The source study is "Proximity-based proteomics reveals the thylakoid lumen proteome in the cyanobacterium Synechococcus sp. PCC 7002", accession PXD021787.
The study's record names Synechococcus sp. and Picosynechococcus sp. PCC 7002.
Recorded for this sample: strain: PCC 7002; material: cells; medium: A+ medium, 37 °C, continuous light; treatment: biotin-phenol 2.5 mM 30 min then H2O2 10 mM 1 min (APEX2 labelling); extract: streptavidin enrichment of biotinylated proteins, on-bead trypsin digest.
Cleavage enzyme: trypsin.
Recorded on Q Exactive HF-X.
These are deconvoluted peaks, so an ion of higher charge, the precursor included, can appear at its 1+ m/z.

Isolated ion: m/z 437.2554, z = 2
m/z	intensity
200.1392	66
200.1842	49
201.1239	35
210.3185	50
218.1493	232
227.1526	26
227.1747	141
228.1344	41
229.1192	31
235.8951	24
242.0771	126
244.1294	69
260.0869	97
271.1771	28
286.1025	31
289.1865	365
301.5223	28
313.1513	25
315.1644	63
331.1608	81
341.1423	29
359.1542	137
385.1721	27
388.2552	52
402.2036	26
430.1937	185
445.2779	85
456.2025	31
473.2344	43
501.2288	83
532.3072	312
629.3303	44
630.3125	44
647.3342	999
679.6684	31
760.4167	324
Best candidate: LLDSGVAAK
Assignment confidence: near certain, 99%
Modified residues: none; Calculated monoisotopic mass: 872.4967 Da; Mass error: -0.6 ppm; Matched intensity: 80%; Cleavages seen: 7 of 8; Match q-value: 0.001; Residues the ladder does not order: A8-K9
Fragment annotation: 647.33 [y7]; 289.19 [y3]; 760.42 [y8]; 532.31 [y6]; 218.15 [y2]; 227.17 [b2]; 359.15 [int. DSGV]; 242.08 [int. DSG-H2O]; 260.09 [int. DSG]; 445.28 [y5]; 244.13 [int. SGV]; 200.14 [y2-H2O]; 315.16 [y7-H2O++]; 388.26 [y4]; 630.31 [y7-NH3]; 228.13 [int. GVA]; 201.12 [y2-NH3]; 229.12 [int. LD]; 271.18 [y3-H2O]